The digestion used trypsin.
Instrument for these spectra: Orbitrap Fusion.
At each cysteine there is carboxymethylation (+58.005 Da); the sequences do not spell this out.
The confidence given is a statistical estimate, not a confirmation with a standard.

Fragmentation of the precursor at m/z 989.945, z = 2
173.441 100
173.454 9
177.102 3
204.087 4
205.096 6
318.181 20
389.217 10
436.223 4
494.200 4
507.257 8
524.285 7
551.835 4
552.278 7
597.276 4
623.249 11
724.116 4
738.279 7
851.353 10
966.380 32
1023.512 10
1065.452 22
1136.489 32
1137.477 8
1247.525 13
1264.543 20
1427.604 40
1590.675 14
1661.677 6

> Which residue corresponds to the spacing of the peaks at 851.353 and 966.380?
For a gap of 115.027, the match is aspartate (D), with residue mass 115.027.

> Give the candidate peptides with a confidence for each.
GFLAYYQAVDLDECASR
Reliability: 0.99

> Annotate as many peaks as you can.
494.200 → y(4)
623.249 → y(5)
738.279 → y(6)
851.353 → y(7)
966.380 → y(8)
1065.452 → y(9)
1136.489 → y(10)
1264.543 → y(11)
1427.604 → y(12)
1590.675 → y(13)
205.096 → b(2)
318.181 → b(3)
389.217 → b(4)
552.278 → b(5)
1247.525 → y(11)-NH3
177.102 → a(2)
524.285 → a(5)

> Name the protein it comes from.
Complement C1r subcomponent (C1R, P00736), residues 133 to 149.